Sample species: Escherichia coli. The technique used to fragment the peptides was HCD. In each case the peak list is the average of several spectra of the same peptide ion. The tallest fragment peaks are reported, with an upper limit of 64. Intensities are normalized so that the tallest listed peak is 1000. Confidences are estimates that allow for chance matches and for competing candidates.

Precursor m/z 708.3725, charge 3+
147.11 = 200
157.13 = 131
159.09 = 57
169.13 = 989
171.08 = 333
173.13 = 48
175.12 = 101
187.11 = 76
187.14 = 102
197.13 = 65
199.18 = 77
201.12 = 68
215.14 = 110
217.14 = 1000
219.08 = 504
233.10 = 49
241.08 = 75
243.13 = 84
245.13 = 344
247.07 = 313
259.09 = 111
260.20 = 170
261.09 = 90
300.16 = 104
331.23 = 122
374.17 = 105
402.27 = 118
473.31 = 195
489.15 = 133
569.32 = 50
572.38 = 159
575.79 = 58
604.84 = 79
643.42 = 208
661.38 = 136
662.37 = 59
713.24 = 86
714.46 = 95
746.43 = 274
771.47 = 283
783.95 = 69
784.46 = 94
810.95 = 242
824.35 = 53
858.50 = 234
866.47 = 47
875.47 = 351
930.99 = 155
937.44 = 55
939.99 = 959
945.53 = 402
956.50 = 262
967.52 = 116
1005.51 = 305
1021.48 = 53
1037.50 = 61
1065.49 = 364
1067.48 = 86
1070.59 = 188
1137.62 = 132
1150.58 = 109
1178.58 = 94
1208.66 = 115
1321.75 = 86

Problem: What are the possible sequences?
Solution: LMEEEGILAGISSGAAVAAALK with a sodium ion in place of a proton (+21.982 Da); the site is not settled - 0.99

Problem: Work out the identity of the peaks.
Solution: 147.11 y1+; 260.20 y2+; 331.23 y3+; 402.27 y4+; 473.31 y5+; 572.38 y6+; 643.42 y7+; 771.47 y9+; 858.50 y10+; 945.53 y11+; 810.95 y18++; 875.47 y19++; 939.99 y20++; 1005.51 y21++; 245.13 b2+; 374.17 b3+; 824.35 b7+; 937.44 b8+; 1065.49 b10+; 1178.58 b11+; 866.47 y19-H2O++; 930.99 y20-H2O++; 217.14 a2+; 1037.50 a10+; 1150.58 a11+; 173.13 internal-IS-CO; 201.12 internal-IS; 233.10 internal-ME-CO; 241.08 internal-EE-H2O; 259.09 internal-EE; 261.09 internal-ME

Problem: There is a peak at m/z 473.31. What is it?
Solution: At m/z 473.31 the ion is y5+, which denotes the last 5 residues (AAALK), charge 1+.